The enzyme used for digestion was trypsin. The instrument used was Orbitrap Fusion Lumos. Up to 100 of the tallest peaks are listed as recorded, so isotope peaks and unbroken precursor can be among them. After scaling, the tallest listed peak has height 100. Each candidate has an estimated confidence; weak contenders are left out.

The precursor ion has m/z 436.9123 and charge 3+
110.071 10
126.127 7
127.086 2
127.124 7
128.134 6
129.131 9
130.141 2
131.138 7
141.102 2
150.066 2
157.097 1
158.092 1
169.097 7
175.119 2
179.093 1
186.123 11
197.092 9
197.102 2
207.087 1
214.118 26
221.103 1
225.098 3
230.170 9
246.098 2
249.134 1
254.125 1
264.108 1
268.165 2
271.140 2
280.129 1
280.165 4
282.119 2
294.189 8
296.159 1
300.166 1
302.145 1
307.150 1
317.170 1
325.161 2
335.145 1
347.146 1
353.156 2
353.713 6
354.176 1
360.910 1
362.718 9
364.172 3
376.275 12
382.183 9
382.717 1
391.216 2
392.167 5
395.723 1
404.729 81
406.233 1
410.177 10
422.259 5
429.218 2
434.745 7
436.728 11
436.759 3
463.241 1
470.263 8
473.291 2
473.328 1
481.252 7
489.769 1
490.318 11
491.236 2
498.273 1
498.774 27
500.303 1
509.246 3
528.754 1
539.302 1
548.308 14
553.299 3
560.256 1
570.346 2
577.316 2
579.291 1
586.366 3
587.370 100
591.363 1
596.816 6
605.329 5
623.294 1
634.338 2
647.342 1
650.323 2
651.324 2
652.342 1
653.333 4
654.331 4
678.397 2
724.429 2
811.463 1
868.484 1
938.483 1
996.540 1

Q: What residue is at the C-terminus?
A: K (lysine).

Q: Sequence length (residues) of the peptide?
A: Peptide length = 11 residues.

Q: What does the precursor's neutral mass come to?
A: 1307.715 Da, calculated as (m/z − 1.00728) × 3.

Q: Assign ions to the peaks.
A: [(376.275, "y1 +K[TMT6plex]"), (490.318, "y2 +N"), (587.370, "y3 +P"), (294.189, "y3++"), (724.429, "y4 +H"), (362.718, "y4++"), (811.463, "y5 +S"), (406.233, "y5++"), (868.484, "y6 +G"), (434.745, "y6++"), (470.263, "y7++ +A"), (996.540, "y8 +G"), (498.774, "y8++"), (548.308, "y9++ +V"), (605.329, "y10++ +N"), (214.118, "b2 +VN"), (473.291, "y2-NH3"), (570.346, "y3-NH3"), (489.769, "y8-H2O++"), (539.302, "y9-H2O++"), (596.816, "y10-NH3++"), (197.092, "b2-NH3"), (296.159, "b3-NH3"), (186.123, "a2"), (157.097, "internal-VG"), (197.102, "internal-SH-CO"), (207.087, "internal-SH-H2O"), (225.098, "internal-SH"), (264.108, "internal-GSH-H2O"), (271.140, "internal-NVG"), (282.119, "internal-GSH"), (353.156, "internal-AGSH"), (110.071, "immonium H"), (230.170, "whole tag"), (126.127, "reporter"), (127.124, "reporter"), (128.134, "reporter"), (129.131, "reporter"), (130.141, "reporter"), (131.138, "reporter")]

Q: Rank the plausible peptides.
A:
1. VNVGAGSHPNK[TMT6plex] 99%

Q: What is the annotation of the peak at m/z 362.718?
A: The m/z 362.718 peak is y4++, meaning the last 4 residues (HPNK), charge 2+.

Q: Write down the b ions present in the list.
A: b2.